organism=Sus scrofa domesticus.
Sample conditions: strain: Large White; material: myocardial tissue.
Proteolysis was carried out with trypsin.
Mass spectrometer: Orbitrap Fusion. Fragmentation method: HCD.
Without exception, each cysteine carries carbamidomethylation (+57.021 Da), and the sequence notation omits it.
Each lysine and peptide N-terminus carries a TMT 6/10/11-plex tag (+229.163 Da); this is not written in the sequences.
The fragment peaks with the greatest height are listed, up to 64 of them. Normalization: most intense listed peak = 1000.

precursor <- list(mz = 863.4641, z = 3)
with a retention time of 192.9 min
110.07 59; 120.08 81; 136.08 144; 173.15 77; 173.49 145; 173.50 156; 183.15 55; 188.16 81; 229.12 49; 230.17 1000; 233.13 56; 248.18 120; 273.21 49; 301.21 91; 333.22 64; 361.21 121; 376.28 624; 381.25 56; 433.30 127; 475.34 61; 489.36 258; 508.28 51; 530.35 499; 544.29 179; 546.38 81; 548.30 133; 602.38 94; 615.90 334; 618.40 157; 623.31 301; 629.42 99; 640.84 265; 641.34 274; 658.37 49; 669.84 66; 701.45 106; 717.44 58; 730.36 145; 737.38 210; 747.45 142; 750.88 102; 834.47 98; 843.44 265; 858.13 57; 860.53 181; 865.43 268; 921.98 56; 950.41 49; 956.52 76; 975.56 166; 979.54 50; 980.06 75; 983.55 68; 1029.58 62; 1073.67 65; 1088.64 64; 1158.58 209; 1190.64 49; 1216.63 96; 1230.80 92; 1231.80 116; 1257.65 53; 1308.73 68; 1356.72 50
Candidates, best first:
#1 MFDKNADGYIDLEELK	99%
PTMs: only the fixed ones
Calculated monoisotopic mass: 2587.3812 Da
Error: -4.2 ppm
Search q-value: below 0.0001
Taxon: Sus scrofa
Identified fragments: 230.17 (tag ion); 376.28 (y1); 623.31 (b3); 641.34 (b7++ iso1); 640.84 (b7++); 489.36 (y2); 860.53 (y5); 975.56 (y6); 618.40 (y3); 136.08 (imm(Y)); 747.45 (y4); 361.21 (b1); 750.88 (b9++); 120.08 (imm(F)); 1308.73 (y9); 983.55 (y13++); 1088.64 (y7); 333.22 (a1); 508.28 (b2); 658.37 (int DKNA)
Probable co-eluting peptide: AQDEGLLSDVVPFKVPGK [z=3] - 433.30 (y2); 530.35 (y3); 544.29 (b3); 629.42 (y4); 730.36 (b5); 843.44 (b6); 956.52 (b7); 1158.58 (b9); 1230.80 (y7); 1257.65 (b10); 1356.72 (b11)